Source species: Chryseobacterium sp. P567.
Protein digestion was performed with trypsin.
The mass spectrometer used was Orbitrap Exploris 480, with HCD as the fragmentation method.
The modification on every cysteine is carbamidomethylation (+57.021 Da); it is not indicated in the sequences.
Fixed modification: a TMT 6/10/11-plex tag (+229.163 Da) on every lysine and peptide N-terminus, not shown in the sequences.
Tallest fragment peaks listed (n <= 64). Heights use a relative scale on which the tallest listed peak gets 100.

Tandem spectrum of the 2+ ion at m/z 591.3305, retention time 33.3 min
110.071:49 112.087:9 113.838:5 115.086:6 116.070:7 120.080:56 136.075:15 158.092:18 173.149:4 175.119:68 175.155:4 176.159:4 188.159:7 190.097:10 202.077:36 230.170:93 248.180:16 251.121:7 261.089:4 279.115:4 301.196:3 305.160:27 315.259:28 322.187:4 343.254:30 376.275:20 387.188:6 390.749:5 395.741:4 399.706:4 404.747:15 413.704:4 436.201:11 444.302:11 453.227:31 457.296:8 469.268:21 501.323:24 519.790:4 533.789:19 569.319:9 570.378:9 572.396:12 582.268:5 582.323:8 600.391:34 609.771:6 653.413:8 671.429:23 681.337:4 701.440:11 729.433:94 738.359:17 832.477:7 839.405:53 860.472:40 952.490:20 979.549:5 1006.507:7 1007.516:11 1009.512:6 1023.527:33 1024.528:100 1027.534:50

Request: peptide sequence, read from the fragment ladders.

The 2+ precursor at m/z 591.3305 corresponds to a neutral mass of 1180.646 Da.

y series, C-terminal residue first, counted from water plus a proton (19.018):
y1 175.119: +156.101 = R
y2 322.187: +147.068 = F
y3 453.227: +131.040 = M
y4 582.268: +129.041 = E
y5 681.337: +99.069 = V
y6 738.359: +57.022 = G
y7 839.405: +101.046 = T
Subtracting the last y ion from MH+: 342.25 = L/I with the terminal +229.16

b ladder as read from the N-terminus, with a proton (1.007) as the base:
b1 343.254: +342.247 = L/I with the terminal +229.16
b2 444.302: +101.048 = T
b3 501.323: +57.021 = G
b4 600.391: +99.068 = V
b5 729.433: +129.042 = E
b6 860.472: +131.039 = M
How far from the last b ion to MH+ minus water? 303.17 = a gap, perhaps F + R

matched_peptide = ITGVEMFR; calculated_mass = 1180.648 Da. These steps cannot tell L from I.

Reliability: secure
Fragment ions: y1 (175.119); y2 (322.187); y3 (453.227); y4 (582.268); y5 (681.337); y6 (738.359); y7 (839.405); b1 (343.254); b2 (444.302); b3 (501.323); b4 (600.391); b5 (729.433); b6 (860.472); y1-NH3 (158.092); y2-NH3 (305.160); y3-NH3 (436.201); a1 (315.259); a4 (572.396); a5 (701.440); a6 (832.477); p-H2O(2+) (582.323); internal-MF-CO (251.121); internal-EM (261.089); internal-MF (279.115); internal-TGVE (387.188); R-NH3 immonium (112.087); F immonium (120.080); cleaved tag (230.170)